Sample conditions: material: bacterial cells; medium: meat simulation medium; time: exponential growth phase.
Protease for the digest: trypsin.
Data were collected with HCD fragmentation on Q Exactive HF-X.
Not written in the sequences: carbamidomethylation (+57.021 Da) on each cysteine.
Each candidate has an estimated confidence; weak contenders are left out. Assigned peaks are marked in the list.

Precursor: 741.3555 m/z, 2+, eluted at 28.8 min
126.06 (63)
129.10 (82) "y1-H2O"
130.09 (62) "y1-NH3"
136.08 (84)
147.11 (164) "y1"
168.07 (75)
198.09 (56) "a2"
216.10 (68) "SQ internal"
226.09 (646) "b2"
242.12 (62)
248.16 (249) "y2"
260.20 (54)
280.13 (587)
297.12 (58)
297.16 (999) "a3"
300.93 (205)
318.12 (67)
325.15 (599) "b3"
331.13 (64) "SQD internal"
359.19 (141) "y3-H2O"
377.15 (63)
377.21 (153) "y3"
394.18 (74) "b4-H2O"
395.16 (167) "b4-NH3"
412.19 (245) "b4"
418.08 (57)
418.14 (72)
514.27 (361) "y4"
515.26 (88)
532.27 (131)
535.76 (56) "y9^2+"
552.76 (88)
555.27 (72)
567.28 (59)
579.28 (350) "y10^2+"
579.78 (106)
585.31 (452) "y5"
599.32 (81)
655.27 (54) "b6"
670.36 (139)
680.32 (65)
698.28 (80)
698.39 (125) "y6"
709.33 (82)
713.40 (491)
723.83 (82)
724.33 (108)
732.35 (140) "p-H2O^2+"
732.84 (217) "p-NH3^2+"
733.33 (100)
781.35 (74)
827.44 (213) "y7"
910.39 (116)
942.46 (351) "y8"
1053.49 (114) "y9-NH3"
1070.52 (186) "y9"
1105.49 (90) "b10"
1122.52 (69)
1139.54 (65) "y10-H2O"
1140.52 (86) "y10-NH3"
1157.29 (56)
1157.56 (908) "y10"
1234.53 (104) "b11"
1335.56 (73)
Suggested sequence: D(-18.01)QVSQDEIAHETK (90%)
Modifications: dehydration on D1
Explained intensity: 68%
Bond coverage: 11 of 12
Protein: Elongation factor Ts (tsf, A0AAW9JZS4)